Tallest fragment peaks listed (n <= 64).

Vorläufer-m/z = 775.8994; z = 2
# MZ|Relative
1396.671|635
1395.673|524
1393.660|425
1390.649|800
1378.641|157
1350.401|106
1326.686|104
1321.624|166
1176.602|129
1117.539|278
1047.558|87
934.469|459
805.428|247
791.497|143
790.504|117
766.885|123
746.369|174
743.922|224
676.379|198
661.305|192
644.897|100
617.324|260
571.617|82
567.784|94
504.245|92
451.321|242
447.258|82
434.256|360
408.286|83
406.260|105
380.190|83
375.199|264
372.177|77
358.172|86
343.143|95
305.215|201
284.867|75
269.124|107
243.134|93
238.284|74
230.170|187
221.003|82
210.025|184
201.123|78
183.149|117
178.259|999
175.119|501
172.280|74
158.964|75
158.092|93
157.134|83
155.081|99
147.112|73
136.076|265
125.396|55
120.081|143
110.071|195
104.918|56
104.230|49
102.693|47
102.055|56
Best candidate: (tmtpro)-ELEEELEAER
Confidence: tentative
Alternatives: (tmtpro)-ELEEEIEAER [tentative]
Mass alone cannot separate the I and L versions.
Fragment matches (best match): 175.119 y(1), 934.469 b(5), 434.256 b(1), 1117.539 y(9), 375.199 y(3), 617.324 y(5), 805.428 b(4), 305.215 intact tag, 676.379 b(3), 746.369 y(6), 1176.602 b(7), 766.885 precursor-18^2+, 406.260 a(1), 158.092 y(1)-17, 504.245 y(4), 1047.558 b(6), 358.172 y(3)-17, 372.177 int(LEE), 102.055 immonium E

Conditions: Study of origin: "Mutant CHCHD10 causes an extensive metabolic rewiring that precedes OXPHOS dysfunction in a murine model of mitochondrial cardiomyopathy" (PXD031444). The sample originates from Mus musculus. The sample: material: heart. The enzyme used for digestion was trypsin. How were the spectra acquired? On Orbitrap Fusion Lumos, using HCD.